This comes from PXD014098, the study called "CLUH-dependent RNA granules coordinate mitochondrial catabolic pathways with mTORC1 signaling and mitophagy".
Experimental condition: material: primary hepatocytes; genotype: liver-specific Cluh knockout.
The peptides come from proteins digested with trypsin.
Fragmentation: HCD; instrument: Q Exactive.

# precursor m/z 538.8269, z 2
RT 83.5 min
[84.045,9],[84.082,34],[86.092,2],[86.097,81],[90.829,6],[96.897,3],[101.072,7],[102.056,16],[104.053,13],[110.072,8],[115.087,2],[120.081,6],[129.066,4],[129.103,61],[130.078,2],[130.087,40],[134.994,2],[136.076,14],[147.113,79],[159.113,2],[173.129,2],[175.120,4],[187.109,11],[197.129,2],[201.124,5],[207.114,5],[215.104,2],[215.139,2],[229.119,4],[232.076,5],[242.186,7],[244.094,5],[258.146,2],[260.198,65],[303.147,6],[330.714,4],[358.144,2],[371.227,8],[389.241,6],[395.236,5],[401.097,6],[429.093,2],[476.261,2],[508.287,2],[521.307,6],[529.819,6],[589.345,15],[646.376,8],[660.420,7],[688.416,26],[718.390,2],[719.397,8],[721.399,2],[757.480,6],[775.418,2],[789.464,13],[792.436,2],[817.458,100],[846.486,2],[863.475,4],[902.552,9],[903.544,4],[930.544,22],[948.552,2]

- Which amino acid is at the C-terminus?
  Lysine (K)

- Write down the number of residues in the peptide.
  9 amino acid residues.

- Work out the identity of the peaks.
  147.113 is y1 +K; 260.198 is y2 +L; 389.241 is y3 +E; 757.480 is y7; 476.261 is b4; 589.345 is b5 +L; 688.416 is b6 +V; 817.458 is b7 +E; 930.544 is b8 +L; 129.103 is y1-H2O; 130.087 is y1-NH3; 242.186 is y2-H2O; 371.227 is y3-H2O; 303.147 is b2-NH3; 660.420 is a6; 789.464 is a7; 902.552 is a8; 529.819 is parent-H2O^2; 201.124 is internal VE-CO; 229.119 is internal VE; 84.045 is E-H2O immonium; 84.082 is K-NH3 immonium; 86.097 is L/I immonium; 102.056 is E immonium; 136.076 is Y immonium

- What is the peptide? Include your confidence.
  YRGVLVELK [99%]